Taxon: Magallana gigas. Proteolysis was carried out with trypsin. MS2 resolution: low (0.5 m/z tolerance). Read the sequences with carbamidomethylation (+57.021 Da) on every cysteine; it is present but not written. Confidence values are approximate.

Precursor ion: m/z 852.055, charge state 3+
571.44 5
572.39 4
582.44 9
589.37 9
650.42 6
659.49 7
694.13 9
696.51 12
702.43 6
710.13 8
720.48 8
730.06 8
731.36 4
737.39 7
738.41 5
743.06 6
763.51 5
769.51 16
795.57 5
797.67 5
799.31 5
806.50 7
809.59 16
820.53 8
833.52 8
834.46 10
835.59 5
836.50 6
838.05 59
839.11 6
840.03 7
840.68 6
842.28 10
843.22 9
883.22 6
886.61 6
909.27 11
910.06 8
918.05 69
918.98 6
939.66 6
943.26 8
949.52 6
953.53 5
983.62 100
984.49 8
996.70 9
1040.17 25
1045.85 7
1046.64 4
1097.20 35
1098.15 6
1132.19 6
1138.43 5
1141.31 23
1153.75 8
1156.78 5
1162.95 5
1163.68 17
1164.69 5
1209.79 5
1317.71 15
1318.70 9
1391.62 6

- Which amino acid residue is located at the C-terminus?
  The residue is arginine (R).

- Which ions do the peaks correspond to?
  y6 = 799.31 | y14^2 = 809.59 | y15^2 = 838.05 | y16^2 = 918.05 | y18^2 = 1040.17 | y19^2 = 1097.20 | y20^2 = 1153.75 | y20^3 = 769.51 | b5 = 589.37 | b20^2 = 1141.31 | b6-18 = 702.43 | y8 or y17^2 = 983.62

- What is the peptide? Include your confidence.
  FTINLMCGPYDGSDIALHCDVR (99%)

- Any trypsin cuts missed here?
  Zero missed sites.

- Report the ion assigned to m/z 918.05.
  Ion: y16^2. m/z: 918.05. Corresponds to the last 16 residues (CGPYDGSDIALHCDVR), charge 2+.

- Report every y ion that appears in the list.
  y6, y14, y15, y16, y18, y19 and y20.

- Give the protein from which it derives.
  Galectin (A0A8W8I3Y3), residues 227 to 248 (shared; other genes: 6).